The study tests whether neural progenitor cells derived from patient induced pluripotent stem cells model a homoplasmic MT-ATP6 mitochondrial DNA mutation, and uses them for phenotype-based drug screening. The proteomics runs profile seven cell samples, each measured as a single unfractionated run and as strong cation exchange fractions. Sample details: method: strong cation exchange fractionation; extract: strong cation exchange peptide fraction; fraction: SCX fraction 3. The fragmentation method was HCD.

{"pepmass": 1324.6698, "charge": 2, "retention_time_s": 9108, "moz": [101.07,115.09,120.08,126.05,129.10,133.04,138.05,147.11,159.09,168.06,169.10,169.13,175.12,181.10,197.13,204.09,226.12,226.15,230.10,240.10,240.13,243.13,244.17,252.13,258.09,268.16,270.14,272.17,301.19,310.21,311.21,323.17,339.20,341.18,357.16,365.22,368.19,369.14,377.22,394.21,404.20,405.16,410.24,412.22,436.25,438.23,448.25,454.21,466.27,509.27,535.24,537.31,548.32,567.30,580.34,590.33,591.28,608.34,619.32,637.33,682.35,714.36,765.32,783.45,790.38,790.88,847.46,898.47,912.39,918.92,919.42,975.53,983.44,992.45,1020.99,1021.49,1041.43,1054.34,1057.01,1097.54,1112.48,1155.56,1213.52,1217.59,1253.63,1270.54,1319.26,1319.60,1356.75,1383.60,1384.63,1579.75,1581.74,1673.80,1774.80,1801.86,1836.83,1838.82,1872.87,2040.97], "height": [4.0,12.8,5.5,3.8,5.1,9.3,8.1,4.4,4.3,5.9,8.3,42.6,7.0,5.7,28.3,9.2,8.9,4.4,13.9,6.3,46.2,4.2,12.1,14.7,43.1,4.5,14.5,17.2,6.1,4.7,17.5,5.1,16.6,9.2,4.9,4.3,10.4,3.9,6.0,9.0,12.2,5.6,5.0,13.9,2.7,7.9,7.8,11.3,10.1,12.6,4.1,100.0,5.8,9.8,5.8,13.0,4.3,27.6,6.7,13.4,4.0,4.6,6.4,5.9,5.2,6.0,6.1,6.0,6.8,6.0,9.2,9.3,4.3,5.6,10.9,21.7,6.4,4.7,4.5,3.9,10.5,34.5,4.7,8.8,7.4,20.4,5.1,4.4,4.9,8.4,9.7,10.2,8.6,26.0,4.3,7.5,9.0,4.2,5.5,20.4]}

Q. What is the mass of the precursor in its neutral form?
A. 2647.325 Da, from (m/z − 1.00728) × 2.

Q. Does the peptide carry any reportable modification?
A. Yes, it is modified: deamidation on N19.

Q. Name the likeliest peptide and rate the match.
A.
1. AAPVPTAPAAGAPLMDFGN[Deamidated]DFVPPAPR, probability 90%

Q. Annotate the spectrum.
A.
m/z 175.12: y1 +R
m/z 272.17: y2 +P
m/z 783.45: y7
m/z 898.47: y8 +D
m/z 1217.59: y11 +FGN[Deamidated]
m/z 1673.80: y15
m/z 1801.86: y17 +GA
m/z 1872.87: y18 +A
m/z 2040.97: y20 +PA
m/z 1020.99: y20++
m/z 1155.56: y23++ +PTA
m/z 1253.63: y25++ +PV
m/z 240.13: b3 +AAP
m/z 339.20: b4 +V
m/z 436.25: b5 +P
m/z 608.34: b7 +TA
m/z 847.46: b10 +PAA
m/z 975.53: b12 +GA
m/z 590.33: b7-H2O
m/z 115.09: a2
m/z 311.21: a4
m/z 580.34: a7
m/z 226.12: int GAP
m/z 252.13: int PTA-H2O
m/z 268.16: int APV
m/z 270.14: int PTA
m/z 341.18: int TAPA
m/z 365.22: int APVP
m/z 368.19: int PAAGA
m/z 438.23: int PTAPA
m/z 466.27: int PVPTA
m/z 509.27: int PTAPAA
m/z 120.08: immonium F
m/z 1021.49: y20++ isotope

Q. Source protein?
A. Reticulon-4 (RTN4, Q9NQC3), residues 65 to 91.